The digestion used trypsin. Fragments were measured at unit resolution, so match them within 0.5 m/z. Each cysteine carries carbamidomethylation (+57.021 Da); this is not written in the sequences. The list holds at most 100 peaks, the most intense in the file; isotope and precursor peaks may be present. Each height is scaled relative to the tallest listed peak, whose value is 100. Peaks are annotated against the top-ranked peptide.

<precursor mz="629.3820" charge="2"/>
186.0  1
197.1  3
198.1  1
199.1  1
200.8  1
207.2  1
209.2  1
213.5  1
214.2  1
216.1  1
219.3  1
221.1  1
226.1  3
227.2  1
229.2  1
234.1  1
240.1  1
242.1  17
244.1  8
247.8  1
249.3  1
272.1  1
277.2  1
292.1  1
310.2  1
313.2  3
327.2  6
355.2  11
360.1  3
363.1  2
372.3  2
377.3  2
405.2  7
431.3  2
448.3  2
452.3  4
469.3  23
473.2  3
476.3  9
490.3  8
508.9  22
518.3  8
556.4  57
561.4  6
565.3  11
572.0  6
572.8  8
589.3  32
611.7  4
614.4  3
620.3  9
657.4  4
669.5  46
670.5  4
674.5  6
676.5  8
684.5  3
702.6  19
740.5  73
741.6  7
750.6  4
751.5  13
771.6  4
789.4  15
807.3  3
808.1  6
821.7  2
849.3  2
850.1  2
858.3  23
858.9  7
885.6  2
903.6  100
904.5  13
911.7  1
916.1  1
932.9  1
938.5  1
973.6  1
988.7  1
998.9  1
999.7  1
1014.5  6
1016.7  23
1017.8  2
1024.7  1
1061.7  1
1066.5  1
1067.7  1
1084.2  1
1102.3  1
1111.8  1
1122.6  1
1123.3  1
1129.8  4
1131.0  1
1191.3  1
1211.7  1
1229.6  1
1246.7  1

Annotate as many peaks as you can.
226.1 is y2-18 | 242.1 is b3 | 244.1 is y2 | 327.2 is a4 | 355.2 is b4 | 372.3 is y3 | 469.3 is y4 | 490.3 is a5 | 508.9 is y9^2 | 518.3 is b5 | 556.4 is y5 | 561.4 is a6 | 565.3 is y10^2 | 589.3 is b6 | 620.3 is p-18^2 | 669.5 is y6 | 670.5 is y6 M+1 | 674.5 is a7 | 684.5 is b7-18 | 702.6 is b7 | 740.5 is y7 | 741.6 is y7 M+1 | 789.4 is b8 | 903.6 is y8 | 904.5 is y8 M+1 | 1014.5 is b10 | 1016.7 is y9 | 1017.8 is y9 M+1 | 1129.8 is y10

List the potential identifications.
* GAIIYAISPKPK 0.99